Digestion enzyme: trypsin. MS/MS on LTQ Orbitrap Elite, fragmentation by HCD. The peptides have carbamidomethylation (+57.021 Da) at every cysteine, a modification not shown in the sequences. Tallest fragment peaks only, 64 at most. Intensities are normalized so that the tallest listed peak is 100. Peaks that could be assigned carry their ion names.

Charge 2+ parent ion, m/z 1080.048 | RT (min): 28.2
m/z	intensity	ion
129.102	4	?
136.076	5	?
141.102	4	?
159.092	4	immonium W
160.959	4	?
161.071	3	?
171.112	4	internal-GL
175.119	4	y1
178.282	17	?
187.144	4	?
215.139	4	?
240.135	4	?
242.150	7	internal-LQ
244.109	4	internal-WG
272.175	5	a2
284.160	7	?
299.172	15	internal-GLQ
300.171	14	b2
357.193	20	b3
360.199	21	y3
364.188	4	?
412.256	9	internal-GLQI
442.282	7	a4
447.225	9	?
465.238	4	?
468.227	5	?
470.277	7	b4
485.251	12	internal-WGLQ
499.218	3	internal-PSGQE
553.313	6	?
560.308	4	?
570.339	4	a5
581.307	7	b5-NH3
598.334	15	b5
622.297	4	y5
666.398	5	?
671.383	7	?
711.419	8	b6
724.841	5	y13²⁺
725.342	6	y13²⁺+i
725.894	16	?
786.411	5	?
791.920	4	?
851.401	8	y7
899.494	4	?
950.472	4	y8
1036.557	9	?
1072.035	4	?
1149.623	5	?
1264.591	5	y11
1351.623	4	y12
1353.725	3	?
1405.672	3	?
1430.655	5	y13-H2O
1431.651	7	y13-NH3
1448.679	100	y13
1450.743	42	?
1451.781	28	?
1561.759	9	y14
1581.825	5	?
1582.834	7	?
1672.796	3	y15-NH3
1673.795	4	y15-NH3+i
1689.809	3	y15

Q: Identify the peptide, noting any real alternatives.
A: LWGLQIPSGQEVTQFDQGR
Conf.: 99%

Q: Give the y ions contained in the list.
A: y1, y3, y5, y7, y8, y11, y12, y13, y14 and y15.

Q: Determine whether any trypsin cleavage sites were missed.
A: It has none.

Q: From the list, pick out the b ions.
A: b2, b3, b4, b5 and b6.

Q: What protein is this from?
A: Serine/threonine-protein kinase 31 (Stk31, Q99MW1), residues 145 to 163.